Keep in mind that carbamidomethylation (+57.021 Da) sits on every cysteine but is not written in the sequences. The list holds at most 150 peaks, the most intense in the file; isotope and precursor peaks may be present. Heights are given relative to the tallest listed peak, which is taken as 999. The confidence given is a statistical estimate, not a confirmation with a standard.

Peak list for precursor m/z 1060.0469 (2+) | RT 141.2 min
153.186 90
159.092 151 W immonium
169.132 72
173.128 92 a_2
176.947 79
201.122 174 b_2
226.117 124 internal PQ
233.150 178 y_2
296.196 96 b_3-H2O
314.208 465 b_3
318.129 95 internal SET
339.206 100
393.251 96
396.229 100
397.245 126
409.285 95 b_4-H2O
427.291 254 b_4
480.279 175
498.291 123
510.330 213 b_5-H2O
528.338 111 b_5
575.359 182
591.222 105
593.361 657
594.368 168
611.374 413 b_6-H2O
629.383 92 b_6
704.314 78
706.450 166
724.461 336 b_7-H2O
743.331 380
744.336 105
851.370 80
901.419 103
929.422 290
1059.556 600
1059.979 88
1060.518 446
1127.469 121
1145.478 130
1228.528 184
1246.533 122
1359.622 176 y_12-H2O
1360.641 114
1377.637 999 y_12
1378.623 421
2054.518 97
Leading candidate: SLLLTTIPQIGSMEWSETL
How sure: 90%
Other candidates: -
Formula: C95H155N21O31S
Theoretical neutral mass: 2118.0919 Da
Mass error: -5.9 ppm
Share of listed intensity explained: 42%
Taxon: Cricetulus griseus
Precursor neutral mass: 2118.079 Da
Peptide ends: one end was not made by the enzyme

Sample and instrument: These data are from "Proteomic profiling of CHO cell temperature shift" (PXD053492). Derived from Cricetulus griseus. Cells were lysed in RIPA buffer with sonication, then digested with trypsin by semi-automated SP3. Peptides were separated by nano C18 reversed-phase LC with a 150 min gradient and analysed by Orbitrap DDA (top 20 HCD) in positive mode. Recorded for this sample: strain: CHO-K1 (monoclonal antibody producing); material: cells; medium: SFM-II; treatment: temperature shift to 31 °C. Proteolysis: trypsin. Acquisition details: instrument Orbitrap Eclipse, fragmentation HCD.